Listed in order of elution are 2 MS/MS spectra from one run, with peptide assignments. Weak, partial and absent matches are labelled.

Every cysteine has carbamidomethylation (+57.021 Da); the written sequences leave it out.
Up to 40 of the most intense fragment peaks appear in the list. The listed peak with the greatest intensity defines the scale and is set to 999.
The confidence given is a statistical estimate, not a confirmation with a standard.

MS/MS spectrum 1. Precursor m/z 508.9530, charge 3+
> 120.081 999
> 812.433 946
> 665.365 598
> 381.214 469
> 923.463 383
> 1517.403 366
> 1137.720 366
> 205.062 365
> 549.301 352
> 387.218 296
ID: VVSSVLQFGNISFK, 60%; else other, 40%
Neutral mass: 1523.837 Da
Peak assignments:
> 120.081 999 "F immonium"
> 812.433 946 "y7+"
> 665.365 598 "y6+"
> 381.214 469 "y3+"
> 923.463 383 "y8-NH3+"
> 1517.403 366 "unknown"
> 1137.720 366 "unknown"
> 205.062 365 "unknown"
> 549.301 352 "unknown"
> 387.218 296 "unknown"

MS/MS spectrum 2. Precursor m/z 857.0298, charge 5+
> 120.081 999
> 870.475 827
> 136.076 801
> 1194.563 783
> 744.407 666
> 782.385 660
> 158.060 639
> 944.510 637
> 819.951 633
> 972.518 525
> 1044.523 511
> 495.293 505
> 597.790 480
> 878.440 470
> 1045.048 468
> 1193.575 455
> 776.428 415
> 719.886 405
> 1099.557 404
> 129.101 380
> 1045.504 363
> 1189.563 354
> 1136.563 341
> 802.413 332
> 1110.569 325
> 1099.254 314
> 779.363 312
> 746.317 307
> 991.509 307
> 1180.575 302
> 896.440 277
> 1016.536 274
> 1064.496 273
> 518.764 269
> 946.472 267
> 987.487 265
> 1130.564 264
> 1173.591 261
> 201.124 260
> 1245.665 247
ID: LADQCTGLQGFLVFHSFGGGTGSGFTSLLMERLSVDYGKK, 60%; else other, 40%
Neutral mass: 4280.113 Da
Peak assignments:
> 120.081 999 "F immonium"
> 870.475 827 "y15++"
> 136.076 801 "Y immonium"
> 1194.563 783 "unknown"
> 744.407 666 "unknown"
> 782.385 660 "unknown"
> 158.060 639 "unknown"
> 944.510 637 "unknown"
> 819.951 633 "y14++"
> 972.518 525 "y17++"
> 1044.523 511 "unknown"
> 495.293 505 "y4+"
> 597.790 480 "unknown"
> 878.440 470 "unknown"
> 1045.048 468 "unknown"
> 1193.575 455 "unknown"
> 776.428 415 "y13++"
> 719.886 405 "y12++"
> 1099.557 404 "unknown"
> 129.101 380 "y1-H2O+"
> 1045.504 363 "unknown"
> 1189.563 354 "b24-NH3++"
> 1136.563 341 "unknown"
> 802.413 332 "unknown"
> 1110.569 325 "unknown"
> 1099.254 314 "unknown"
> 779.363 312 "unknown"
> 746.317 307 "b7+"
> 991.509 307 "unknown"
> 1180.575 302 "unknown"
> 896.440 277 "unknown"
> 1016.536 274 "unknown"
> 1064.496 273 "unknown"
> 518.764 269 "unknown"
> 946.472 267 "unknown"
> 987.487 265 "unknown"
> 1130.564 264 "unknown"
> 1173.591 261 "unknown"
> 201.124 260 "unknown"
> 1245.665 247 "unknown"

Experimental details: Organism: Rattus norvegicus. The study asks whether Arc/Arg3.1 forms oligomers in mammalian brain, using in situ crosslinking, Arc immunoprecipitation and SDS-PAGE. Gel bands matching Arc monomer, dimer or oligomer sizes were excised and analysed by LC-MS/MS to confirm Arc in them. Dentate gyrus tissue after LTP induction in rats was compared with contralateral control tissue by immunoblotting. Proteins were proteolysed with trypsin. Instrument and fragmentation method: Orbitrap Exploris 480, HCD.